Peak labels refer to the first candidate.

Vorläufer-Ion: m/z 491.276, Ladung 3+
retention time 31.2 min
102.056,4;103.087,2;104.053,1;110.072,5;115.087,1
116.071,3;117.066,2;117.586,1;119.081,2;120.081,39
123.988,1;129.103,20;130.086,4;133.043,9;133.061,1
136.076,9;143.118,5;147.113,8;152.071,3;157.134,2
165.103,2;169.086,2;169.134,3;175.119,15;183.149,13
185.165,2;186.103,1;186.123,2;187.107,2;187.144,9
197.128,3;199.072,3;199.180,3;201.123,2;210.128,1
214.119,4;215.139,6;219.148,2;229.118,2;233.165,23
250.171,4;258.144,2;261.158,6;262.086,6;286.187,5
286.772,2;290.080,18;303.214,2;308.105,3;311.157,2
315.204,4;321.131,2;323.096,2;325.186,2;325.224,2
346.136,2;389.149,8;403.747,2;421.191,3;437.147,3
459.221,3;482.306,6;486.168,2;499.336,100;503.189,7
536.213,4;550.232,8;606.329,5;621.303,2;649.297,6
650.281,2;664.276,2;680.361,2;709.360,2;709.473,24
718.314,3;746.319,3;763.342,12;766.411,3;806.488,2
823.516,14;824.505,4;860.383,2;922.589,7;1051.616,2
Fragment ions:
175.119 y1
303.214 y2
499.336 y4
250.171 y4^2
709.473 y6
823.516 y7
922.589 y8
1051.616 y9
606.329 y10^2
261.158 b2
421.191 b3
550.232 b4
649.297 b5
763.342 b6
286.187 y2-17
482.306 y4-17
806.488 y7-17
403.747 y7-17^2
746.319 b6-17
233.165 a2
621.303 a5
169.134 int(PV-28)
186.123 int(VN-28)
197.128 int(PV)
201.123 int(EV-28)
214.119 int(VN)
229.118 int(EV)
262.086 int(C[Carbamidomethyl]E-28)
290.080 int(C[Carbamidomethyl]E)
308.105 int(FC[Carbamidomethyl])
325.186 int(NPI)
325.224 int(PVK)
389.149 int(C[Carbamidomethyl]EV)
437.147 int(FC[Carbamidomethyl]E)
503.189 int(C[Carbamidomethyl]EVN)
536.213 int(FC[Carbamidomethyl]EV)
102.056 immonium E
120.081 immonium F
133.043 immonium C(cam)
Top candidate: LFC[Carbamidomethyl]EVNPIPVKR
Confidence in the match: confident, 99%
Molecular formula: C67H110N18O17S | Matched intensity: 70% | Bond coverage: 8 of 11 | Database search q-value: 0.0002 | Protein: 4-hydroxy-tetrahydrodipicolinate synthase (dapA, B0M935) | Species: Anaerostipes caccae | Observed mass: 1470.806 Da | Order not shown by the fragments: L1-F2, P7-I8, P9-V10

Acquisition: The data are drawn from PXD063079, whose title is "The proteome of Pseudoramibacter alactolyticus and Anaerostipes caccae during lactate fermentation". The study covers Anaerostipes caccae and Pseudoramibacter alactolyticus. The protease here was trypsin. Instrument: Q Exactive, HCD.